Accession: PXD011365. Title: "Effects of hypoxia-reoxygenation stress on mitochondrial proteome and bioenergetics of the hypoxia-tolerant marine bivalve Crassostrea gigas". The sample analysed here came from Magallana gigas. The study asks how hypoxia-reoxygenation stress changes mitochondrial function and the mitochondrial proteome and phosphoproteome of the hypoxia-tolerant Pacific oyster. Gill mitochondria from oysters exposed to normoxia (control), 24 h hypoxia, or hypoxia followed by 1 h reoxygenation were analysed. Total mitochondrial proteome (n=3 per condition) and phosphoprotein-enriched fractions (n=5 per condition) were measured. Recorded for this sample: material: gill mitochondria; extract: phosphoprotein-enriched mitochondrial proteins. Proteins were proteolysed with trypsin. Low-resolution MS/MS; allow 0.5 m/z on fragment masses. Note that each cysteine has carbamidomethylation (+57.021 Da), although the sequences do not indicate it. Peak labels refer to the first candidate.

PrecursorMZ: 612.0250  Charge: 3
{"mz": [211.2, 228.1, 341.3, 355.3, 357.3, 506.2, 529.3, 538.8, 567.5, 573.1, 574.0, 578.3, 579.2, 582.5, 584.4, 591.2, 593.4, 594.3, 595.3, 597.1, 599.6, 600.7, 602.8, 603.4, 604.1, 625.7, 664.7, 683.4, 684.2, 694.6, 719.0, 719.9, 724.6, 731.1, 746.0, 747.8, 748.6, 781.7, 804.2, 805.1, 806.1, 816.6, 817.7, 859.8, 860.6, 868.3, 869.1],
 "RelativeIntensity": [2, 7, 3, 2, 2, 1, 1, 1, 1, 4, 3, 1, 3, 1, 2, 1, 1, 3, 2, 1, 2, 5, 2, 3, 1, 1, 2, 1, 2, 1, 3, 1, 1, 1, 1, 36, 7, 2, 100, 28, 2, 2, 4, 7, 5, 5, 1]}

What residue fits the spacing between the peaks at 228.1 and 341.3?
Subtraction gives 113.2, which matches the residue mass of leucine or isoleucine (L/I) (113.1).

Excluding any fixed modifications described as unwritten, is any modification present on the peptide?
No, none.

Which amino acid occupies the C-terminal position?
That is lysine (K).

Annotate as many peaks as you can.
804.2 (y15^2), 747.8 (y14^2), 228.1 (b2), 868.3 (y16^2), 579.2 (y16^3), 341.3 (b3), 719.0 (y13^2)

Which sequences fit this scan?
VQIGADLAQLMAHLLLK [very strong]